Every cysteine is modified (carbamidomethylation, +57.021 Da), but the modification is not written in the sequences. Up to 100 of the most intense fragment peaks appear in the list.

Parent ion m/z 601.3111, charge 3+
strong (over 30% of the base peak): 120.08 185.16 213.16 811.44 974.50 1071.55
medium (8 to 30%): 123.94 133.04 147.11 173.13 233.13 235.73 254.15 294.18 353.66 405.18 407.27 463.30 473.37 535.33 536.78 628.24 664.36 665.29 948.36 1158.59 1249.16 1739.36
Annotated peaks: 147.11: y1, 294.18: y2, 407.27: y3, 535.33: y4, 664.36: y5, 811.44: y6, 974.50: y7, 1071.55: y8, 1158.59: y9, 213.16: b2, 185.16: a2, 405.18: int. FEQ, 665.29: int. PYFEQ, 120.08: F immonium, 133.04: C(cam) immonium
Rank 1: LVLSACSPYFEQIFK (very high)
PTMs: only the fixed ones; Chemical formula: C85H128N18O23S; Bond coverage: 10 of 14; Protein's organism: Trichoplusia ni; Precursor neutral mass: 1800.911 Da

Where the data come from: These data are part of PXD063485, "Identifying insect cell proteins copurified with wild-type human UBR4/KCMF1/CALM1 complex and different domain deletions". The material is from Trichoplusia ni. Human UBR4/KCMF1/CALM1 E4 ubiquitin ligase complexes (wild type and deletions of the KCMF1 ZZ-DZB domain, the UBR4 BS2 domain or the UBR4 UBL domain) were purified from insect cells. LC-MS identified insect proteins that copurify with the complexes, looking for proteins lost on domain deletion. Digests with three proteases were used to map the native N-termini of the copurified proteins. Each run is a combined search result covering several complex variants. Sample conditions: strain: High Five cells; material: purified recombinant human UBR4/KCMF1/CALM1 complex with copurified insect proteins; extract: HisTrap affinity and size-exclusion purification. Digestion protease: trypsin. Precursors were fragmented using HCD; instrument: Orbitrap Exploris 480.